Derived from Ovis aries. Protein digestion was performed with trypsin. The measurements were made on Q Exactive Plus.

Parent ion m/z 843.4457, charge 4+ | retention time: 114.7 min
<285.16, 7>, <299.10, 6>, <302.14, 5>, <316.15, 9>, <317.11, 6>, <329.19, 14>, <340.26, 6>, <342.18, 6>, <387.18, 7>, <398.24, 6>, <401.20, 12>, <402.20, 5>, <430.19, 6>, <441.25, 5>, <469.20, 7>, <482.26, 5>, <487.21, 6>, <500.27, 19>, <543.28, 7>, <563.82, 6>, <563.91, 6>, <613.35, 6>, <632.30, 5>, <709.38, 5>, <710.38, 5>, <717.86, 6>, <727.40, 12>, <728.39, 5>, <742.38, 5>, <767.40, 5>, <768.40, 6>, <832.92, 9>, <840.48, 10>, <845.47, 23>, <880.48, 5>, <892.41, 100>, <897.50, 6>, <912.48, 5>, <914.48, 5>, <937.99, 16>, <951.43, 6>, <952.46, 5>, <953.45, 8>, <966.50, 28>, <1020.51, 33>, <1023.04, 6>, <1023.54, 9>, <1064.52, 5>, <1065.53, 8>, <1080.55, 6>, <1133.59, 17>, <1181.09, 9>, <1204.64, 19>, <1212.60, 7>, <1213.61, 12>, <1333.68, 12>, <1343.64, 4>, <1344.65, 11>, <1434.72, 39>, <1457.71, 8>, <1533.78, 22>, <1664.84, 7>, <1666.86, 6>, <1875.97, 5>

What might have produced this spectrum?
AITDVINIGIGGSDLGPLMVTEALKPYSSEGPR 0.99

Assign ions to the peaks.
internal NIG	285.16
internal TEA	302.14
internal TDV	316.15
internal GGSD	317.11
y3	329.19
internal PLM	342.18
internal INIG	398.24
b4	401.20
internal PLMV	441.25
b5-H2O	482.26
b5	500.27
b6	613.35
y6	632.30
b7-H2O	709.38
b7-NH3	710.38
y13^2	717.86
b7	727.40
y14^2	767.40
y15^2	832.92
b8	840.48
b9-NH3	880.48
y8	892.41
b9	897.50
y17^2	937.99
y18^2	966.50
y9	1020.51
y19^2	1023.04
y19^2 isotope	1023.54
y20^2	1080.55
y10	1133.59
y23^2	1181.09
y11	1204.64
y12	1333.68
y13	1434.72
y14	1533.78
y15	1664.84

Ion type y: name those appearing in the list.
y3, y6, y8, y9, y10, y11, y12, y13, y14, y15, y17, y18, y19, y20 and y23.

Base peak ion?
Assignment for m/z 892.41: y8, i.e. the last 8 residues (PYSSEGPR), charge 1+.

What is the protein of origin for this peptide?
Glucose-6-phosphate isomerase (GPI, A0AC11BKA2), residues 156 to 188; it is shared, with other genes numbering 1.